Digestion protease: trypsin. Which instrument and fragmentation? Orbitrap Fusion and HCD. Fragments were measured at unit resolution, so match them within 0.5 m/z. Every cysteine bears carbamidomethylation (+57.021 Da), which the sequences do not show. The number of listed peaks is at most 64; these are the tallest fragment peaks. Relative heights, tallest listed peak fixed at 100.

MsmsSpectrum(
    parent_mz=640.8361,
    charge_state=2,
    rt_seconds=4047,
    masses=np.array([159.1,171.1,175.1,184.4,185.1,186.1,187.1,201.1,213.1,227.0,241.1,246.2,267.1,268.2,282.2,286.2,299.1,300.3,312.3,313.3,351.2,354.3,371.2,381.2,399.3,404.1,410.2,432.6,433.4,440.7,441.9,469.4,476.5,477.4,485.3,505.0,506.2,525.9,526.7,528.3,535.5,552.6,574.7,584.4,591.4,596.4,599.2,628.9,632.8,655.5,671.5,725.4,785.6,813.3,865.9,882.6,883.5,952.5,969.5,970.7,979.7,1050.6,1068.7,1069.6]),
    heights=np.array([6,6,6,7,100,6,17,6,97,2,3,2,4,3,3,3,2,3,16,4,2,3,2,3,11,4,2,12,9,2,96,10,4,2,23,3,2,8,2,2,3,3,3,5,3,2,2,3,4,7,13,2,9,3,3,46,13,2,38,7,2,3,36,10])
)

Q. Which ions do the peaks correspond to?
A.
a2	185.1
b2	213.1
b3	312.3
b4	399.3
y7²⁺	441.9
y3	469.4
y8²⁺	485.3
y9-H2O²⁺	525.9
y4	584.4
y5	671.5
y6	785.6
y7	882.6
y7+i	883.5
y8-NH3	952.5
y8	969.5
y8+i	970.7
y9-H2O	1050.6
y9	1068.7
y9+i	1069.6

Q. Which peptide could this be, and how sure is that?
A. {"LVVSPNSDFFR": 0.99}

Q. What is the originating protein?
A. Protein HflC (BK022_00530, A0A1S1P5Q4), residues 277 to 287 (other genes whose proteins hold it: 2).